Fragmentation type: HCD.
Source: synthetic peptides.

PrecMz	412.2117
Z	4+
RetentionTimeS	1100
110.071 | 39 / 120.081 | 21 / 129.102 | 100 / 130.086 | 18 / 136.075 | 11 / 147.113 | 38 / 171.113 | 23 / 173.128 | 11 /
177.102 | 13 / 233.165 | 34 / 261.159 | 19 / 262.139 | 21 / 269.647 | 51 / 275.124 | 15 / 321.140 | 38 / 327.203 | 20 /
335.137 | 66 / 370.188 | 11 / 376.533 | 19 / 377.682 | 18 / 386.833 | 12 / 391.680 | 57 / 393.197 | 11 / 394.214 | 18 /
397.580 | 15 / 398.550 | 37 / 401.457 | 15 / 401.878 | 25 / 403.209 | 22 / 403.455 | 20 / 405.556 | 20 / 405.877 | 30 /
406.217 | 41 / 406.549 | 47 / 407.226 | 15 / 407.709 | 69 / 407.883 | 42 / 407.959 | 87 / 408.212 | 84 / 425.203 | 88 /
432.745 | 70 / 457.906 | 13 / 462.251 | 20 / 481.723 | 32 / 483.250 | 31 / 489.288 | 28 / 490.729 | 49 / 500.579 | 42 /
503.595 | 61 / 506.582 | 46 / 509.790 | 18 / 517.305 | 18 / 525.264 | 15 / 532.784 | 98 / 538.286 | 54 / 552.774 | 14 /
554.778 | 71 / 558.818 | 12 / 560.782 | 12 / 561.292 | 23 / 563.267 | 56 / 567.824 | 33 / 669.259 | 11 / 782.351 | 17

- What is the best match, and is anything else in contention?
  #1 HHC[Carbamidomethyl]PHLPTKIYDK | 0.99

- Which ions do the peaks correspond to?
  110.071 → imm(H)
129.102 → y1-18
130.086 → y1-17
136.075 → imm(Y)
147.113 → y1
262.139 → y2
269.647 → y4(2+)
275.124 → b2
327.203 → PTK internal
335.137 → b5(2+)
370.188 → b9(3+)
391.680 → b6(2+)
407.709 → parent-18(4+)
407.883 → b10(3+)
407.959 → parent-17(4+)
408.212 → parent-17(4+) isotope
425.203 → y3
432.745 → y7(2+)
457.906 → y11(3+)
481.723 → b8-18(2+)
489.288 → y8(2+)
490.729 → b8(2+)
500.579 → b12(3+)
503.595 → y12(3+)
538.286 → y4
554.778 → b9(2+)
782.351 → b6